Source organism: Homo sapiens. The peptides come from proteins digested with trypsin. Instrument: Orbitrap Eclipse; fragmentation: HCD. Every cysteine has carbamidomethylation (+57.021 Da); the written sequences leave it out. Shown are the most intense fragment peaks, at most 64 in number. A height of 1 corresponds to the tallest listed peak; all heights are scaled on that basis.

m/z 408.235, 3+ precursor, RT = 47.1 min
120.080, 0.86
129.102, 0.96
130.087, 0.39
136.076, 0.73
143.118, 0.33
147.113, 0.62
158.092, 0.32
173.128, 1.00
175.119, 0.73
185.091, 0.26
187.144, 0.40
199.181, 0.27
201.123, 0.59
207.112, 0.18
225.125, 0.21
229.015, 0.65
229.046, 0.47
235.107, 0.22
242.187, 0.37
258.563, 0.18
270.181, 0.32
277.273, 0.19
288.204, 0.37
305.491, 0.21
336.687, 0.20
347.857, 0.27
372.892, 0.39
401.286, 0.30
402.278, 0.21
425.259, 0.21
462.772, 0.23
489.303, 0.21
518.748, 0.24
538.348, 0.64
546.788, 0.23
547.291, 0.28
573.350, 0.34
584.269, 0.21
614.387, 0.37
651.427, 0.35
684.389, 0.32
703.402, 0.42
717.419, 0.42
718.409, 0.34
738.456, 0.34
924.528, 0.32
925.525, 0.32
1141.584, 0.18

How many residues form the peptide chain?
11 residues.

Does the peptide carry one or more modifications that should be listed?
No, none.

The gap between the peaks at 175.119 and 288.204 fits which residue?
The residue mass of leucine or isoleucine (L/I) is 113.084, which matches the gap of 113.085.

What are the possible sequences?
INAGESIHIIR
Est. probability: 99%

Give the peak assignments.
175.119: y1, 538.348: y4, 288.204: y2, 651.427: y5, 738.456: y6, 158.092: y1-NH3, 925.525: y8 13C, 924.528: y8, 401.286: y3, 547.291: y10-NH3^2+ 13C, 546.788: y10-NH3^2+, 462.772: y8^2+

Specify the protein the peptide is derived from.
Helicase ARIP4 (RAD54L2, Q9Y4B4), residues 1092 to 1102.

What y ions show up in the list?
y1, y2, y3, y4, y5, y6 and y8.

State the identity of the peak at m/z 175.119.
The ion y1 gives the peak at m/z 175.119; it corresponds to the last residue (R), charge 1+.